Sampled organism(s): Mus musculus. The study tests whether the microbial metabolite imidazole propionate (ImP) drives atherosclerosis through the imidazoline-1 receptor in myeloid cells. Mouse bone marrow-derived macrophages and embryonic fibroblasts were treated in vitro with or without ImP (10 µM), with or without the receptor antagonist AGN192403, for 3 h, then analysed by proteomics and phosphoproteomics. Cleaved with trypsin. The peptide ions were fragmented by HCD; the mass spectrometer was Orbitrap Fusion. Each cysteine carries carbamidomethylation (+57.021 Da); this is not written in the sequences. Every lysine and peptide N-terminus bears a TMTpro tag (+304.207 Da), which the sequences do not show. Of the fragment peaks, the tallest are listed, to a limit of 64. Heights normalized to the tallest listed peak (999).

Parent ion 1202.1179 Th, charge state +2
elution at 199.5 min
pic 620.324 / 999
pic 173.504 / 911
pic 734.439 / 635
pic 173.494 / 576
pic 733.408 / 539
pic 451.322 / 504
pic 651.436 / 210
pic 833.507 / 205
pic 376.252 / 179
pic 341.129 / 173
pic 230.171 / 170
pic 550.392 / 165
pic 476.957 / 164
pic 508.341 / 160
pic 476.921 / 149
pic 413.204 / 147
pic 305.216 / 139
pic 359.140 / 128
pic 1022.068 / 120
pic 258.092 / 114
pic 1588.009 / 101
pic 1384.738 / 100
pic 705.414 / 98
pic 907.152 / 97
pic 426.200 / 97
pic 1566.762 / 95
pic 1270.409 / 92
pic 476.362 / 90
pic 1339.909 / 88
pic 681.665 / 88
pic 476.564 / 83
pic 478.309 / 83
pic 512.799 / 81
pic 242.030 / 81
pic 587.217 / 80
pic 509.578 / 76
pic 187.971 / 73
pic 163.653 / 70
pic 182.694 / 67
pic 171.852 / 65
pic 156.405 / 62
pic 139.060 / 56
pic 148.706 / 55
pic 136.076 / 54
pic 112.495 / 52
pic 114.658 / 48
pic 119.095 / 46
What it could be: {"AEDIPQMDDAFSQTVK": 0.90}
PTMs: only the fixed ones
Precursor error: -3.0 ppm
Share of listed intensity explained: 34%
Organism: Mus musculus
Precursor neutral mass: 2402.221 Da
Residues whose order the peaks leave open: E2-D3, P5-Q13
Peak assignments: y1 451.322; y2 550.392; y3 651.436; b1 376.252; b3 620.324; b4 733.408; a4 705.414; internal-PQMDD 587.217; intact tag 305.216